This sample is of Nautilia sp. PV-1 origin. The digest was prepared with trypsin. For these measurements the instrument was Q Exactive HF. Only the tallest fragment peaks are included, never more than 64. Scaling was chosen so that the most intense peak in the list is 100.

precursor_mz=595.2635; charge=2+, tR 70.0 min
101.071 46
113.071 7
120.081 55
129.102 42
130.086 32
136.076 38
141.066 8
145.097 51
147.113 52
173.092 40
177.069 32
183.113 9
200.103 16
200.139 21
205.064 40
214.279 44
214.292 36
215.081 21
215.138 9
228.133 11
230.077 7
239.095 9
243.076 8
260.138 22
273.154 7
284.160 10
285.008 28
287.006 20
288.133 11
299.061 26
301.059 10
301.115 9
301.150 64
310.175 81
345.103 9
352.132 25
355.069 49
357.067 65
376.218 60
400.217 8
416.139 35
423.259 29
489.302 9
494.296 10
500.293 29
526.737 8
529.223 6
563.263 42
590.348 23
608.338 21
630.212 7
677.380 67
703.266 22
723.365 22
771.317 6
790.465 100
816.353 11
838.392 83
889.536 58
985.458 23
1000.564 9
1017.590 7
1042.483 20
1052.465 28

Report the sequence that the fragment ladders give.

Precursor: m/z 595.2635; charge: 2+; neutral mass: 1188.512 Da.

Beginning at water plus a proton (19.018), read the y ions from the C-terminus:
y1 147.113: +128.095 = K
y2 310.175: +163.062 = Y
y3 423.259: +113.084 = L/I
y4 494.296: +71.037 = A
y5 608.338: +114.042 = N
y6 723.365: +115.027 = D
y7 838.392: +115.027 = D
y8 985.458: +147.066 = F
y9 1042.483: +57.025 = G
Difference between MH+ and the last y ion: 147.04 = M(+15.99)

Beginning at a proton (1.007), read the b ions from the N-terminus:
b2 205.064: +204.057 = a gap (could be G + M(+15.99), in either order)
b3 352.132: +147.068 = F

Spectrum assigned to M[Oxidation]GFDDNALYK (calc. 1188.512 Da). The steps do not tell L from I, so the letters chosen there are not shown by the ladders.

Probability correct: 0.99
Peaks accounted for: [(120.08, "immonium F"), (129.10, "y_1-H2O"), (130.09, "y_1-NH3"), (136.08, "immonium Y"), (141.07, "b_2-CH4SO"), (147.11, "y_1"), (177.07, "a_2"), (205.06, "b_2"), (288.13, "b_3-CH4SO"), (301.12, "internal-DNA"), (310.18, "y_2"), (345.10, "internal-DDN"), (352.13, "b_3"), (416.14, "internal-DDNA"), (423.26, "y_3"), (494.30, "y_4"), (563.26, "parent-CH4SO^2"), (608.34, "y_5"), (703.27, "b_7-CH4SO"), (723.37, "y_6"), (816.35, "b_8-CH4SO"), (838.39, "y_7"), (985.46, "y_8"), (1042.48, "y_9")]
Probably co-isolated: TAQVLSTITQK (2+, m/z 595.34): b_2 173.09, b_3 301.15, y_3 376.22, b_4 400.22, y_4 489.30, y_5 590.35, y_6 677.38, y_7 790.47, y_8 889.54, y_9 1017.59